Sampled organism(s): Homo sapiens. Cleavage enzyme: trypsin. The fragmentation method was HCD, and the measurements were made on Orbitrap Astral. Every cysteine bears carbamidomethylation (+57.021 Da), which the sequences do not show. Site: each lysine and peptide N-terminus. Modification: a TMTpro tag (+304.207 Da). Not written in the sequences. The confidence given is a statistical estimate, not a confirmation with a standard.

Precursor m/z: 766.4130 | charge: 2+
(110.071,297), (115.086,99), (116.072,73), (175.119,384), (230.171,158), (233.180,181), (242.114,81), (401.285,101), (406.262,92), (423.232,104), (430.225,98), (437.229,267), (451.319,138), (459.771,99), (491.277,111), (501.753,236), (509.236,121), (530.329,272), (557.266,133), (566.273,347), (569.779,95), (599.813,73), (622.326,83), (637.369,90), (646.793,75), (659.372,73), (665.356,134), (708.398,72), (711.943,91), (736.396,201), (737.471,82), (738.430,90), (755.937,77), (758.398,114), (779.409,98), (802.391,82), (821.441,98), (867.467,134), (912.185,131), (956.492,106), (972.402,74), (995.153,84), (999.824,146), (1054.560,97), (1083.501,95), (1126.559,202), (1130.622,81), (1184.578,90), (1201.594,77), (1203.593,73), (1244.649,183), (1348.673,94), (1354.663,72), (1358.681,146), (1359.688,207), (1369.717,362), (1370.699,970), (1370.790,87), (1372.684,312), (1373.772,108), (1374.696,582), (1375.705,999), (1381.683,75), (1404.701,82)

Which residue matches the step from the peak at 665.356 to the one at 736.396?
The residue mass of alanine (A) is 71.037, which matches the gap of 71.040.

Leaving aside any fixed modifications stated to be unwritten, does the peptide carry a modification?
Negative.

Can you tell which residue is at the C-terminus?
The residue is arginine (R).

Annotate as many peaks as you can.
175.119 (y1) | 401.285 (y3) | 530.329 (y4) | 659.372 (y5) | 867.467 (y7) | 1126.559 (y9) | 406.262 (b1) | 665.356 (b3) | 736.396 (b4) | 437.229 (b5++) | 501.753 (b6++) | 566.273 (b7++) | 779.409 (y6-NH3) | 557.266 (b7-H2O++) | 637.369 (a3) | 708.398 (a4) | 509.236 (HEEL internal) | 110.071 (immonium H)

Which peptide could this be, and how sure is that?
TVCAHEELLR (very high)

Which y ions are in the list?
y1, y3, y4, y5, y7 and y9.